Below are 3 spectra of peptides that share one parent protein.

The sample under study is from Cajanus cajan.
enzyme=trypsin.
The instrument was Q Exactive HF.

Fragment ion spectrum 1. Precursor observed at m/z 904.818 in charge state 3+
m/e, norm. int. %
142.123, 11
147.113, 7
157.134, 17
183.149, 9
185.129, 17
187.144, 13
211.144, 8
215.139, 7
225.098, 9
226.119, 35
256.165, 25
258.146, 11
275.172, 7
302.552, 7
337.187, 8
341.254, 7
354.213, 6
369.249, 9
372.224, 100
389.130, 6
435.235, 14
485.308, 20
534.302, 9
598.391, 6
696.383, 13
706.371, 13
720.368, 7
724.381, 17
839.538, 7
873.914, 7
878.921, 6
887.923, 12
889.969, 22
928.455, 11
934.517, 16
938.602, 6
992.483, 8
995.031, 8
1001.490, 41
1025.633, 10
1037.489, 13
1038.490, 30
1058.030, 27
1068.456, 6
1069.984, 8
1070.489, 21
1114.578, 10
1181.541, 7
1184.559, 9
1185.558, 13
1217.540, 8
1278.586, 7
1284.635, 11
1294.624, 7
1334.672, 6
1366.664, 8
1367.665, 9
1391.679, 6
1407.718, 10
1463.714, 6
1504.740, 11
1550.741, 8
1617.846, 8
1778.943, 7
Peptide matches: {"AIAIMSHPIPSTDESHSVQIILPQK": "99%"}
Peaks accounted for:
- y1, 147.113
- a2, 157.134
- int PI-CO, 183.149
- b2, 185.129
- int PI, 211.144
- int SH, 225.098
- int PQ, 226.119
- b3, 256.165
- y2-NH3, 258.146
- y2, 275.172
- a4, 341.254
- y3-H2O, 354.213
- b4, 369.249
- y3, 372.224
- y4, 485.308
- y5, 598.391
- a7, 696.383
- b7-H2O, 706.371
- b7, 724.381
- y7, 839.538
- b17-H2O++, 878.921
- b17++, 887.923
- y16++, 889.969
- b18-H2O++, 928.455
- b9, 934.517
- y8, 938.602
- b19-H2O++, 992.483
- y18++, 995.031
- b19++, 1001.490
- y9, 1025.633
- b20++, 1058.030
- b21++, 1114.578
- b13, 1334.672
- b14, 1463.714
- b15, 1550.741
- y16, 1778.943
Probably mixed in: ITGDDAPGETWHM(+15.99)VFSTEGEVPYR, 3+, precursor 904.08. Ions: b2 215.139, y3 435.235, y4 534.302, y6 720.368, y9 1037.489, y10 1184.559

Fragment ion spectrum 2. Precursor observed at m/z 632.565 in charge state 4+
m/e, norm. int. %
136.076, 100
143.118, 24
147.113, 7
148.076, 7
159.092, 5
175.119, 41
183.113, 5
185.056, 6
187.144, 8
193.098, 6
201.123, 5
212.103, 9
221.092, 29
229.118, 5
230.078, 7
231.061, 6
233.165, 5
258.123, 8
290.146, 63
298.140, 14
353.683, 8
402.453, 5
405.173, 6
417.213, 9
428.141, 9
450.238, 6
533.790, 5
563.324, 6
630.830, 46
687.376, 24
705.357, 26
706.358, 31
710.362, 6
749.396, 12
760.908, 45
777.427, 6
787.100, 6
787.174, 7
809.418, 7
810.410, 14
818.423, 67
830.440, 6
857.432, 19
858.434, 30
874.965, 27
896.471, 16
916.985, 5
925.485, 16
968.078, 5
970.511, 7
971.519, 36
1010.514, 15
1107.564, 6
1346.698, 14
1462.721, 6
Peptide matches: {"YGLDDNTIDFIGHALALHRDDR": "99%"}
Peaks accounted for:
- immonium Y, 136.076
- y1, 175.119
- a2, 193.098
- int LD-CO, 201.123
- b2, 221.092
- int LD, 229.118
- int DN, 230.078
- int DD, 231.061
- y2, 290.146
- y3, 405.173
- y9++, 533.790
- y11++, 630.830
- y12++, 687.376
- y13++, 760.908
- y14-H2O++, 809.418
- y14++, 818.423
- y15++, 874.965
- y16++, 925.485

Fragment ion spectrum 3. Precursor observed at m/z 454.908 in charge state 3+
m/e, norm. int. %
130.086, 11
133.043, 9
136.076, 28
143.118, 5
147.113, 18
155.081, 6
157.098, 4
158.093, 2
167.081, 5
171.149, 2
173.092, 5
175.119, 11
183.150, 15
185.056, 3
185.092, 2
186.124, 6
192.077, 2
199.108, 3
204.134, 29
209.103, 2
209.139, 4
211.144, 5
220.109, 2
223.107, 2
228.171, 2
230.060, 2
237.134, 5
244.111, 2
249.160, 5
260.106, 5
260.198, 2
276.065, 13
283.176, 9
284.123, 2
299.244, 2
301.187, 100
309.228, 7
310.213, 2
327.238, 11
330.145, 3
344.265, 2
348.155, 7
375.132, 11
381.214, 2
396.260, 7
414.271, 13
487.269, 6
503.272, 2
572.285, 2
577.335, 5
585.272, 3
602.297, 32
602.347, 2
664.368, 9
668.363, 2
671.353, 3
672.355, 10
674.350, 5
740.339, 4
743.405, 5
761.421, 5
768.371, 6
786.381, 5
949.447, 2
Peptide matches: {"KVVC(+57.02)DPSYLPGK": "99%"}
Peaks accounted for:
- y1-NH3, 130.086
- immonium C(cam), 133.043
- immonium Y, 136.076
- y1, 147.113
- int PG, 155.081
- int PS-CO, 157.098
- int PS-H2O, 167.081
- int PS, 185.092
- y2-H2O, 186.124
- y2, 204.134
- b2-NH3, 211.144
- b2, 228.171
- int VC(+57.02), 260.106
- int C(+57.02)D, 276.065
- y3-H2O, 283.176
- a3, 299.244
- y3, 301.187
- b3-H2O, 309.228
- b3-NH3, 310.213
- b3, 327.238
- int PSY-H2O, 330.145
- int PSY, 348.155
- int VC(+57.02)D, 375.132
- y7++, 381.214
- y4-H2O, 396.260
- y4, 414.271
- b4, 487.269
- y5, 577.335
- b5-NH3, 585.272
- b5, 602.297
- y6, 664.368
- y7-H2O, 743.405
- y7, 761.421
- b7-H2O, 768.371
- b7, 786.381
- b8, 949.447

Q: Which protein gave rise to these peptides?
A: Guanosine nucleotide diphosphate dissociation inhibitor (KK1_021077, A0A151UC16).

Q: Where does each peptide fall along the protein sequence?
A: YGLDDNTIDFIGHALALHRDDR (174-195), KVVCDPSYLPGK (280-291), AIAIMSHPIPSTDESHSVQIILPQK (301-325).

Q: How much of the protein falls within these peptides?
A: Coverage: 59 of 444 residues, 13%.